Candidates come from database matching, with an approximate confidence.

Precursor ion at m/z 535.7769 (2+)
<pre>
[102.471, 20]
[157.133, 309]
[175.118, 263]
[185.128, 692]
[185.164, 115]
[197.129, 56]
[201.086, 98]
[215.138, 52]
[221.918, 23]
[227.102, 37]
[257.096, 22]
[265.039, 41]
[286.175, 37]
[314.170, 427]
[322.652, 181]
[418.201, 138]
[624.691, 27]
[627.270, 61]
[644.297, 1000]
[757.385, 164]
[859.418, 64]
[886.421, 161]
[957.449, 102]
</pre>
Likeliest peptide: IAEIPEQDR
Estimated confidence: very high, 99%
Competing matches: none close
Calculated monoisotopic mass: 1069.5404 Da
Error: -1.1 ppm
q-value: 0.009
Order not shown by the fragments: I1-A2, P5-E6, Q7-D8
Marked peaks:
<pre>
[102.471, 20] none
[157.133, 309] a2
[175.118, 263] y1
[185.128, 692] b2
[185.164, 115] none
[197.129, 56] none
[201.086, 98] int AE
[215.138, 52] none
[221.918, 23] none
[227.102, 37] int PE
[257.096, 22] none
[265.039, 41] none
[286.175, 37] a3
[314.170, 427] b3
[322.652, 181] y5(2+)
[418.201, 138] y3
[624.691, 27] none
[627.270, 61] y5-NH3
[644.297, 1000] y5
[757.385, 164] y6
[859.418, 64] none
[886.421, 161] y7
[957.449, 102] none
</pre>

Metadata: Digestion of the proteins employed trypsin. Mass spectrometer used: Q Exactive. Processing: isotope clusters collapsed and converted to charge 1; other peaks left as measured.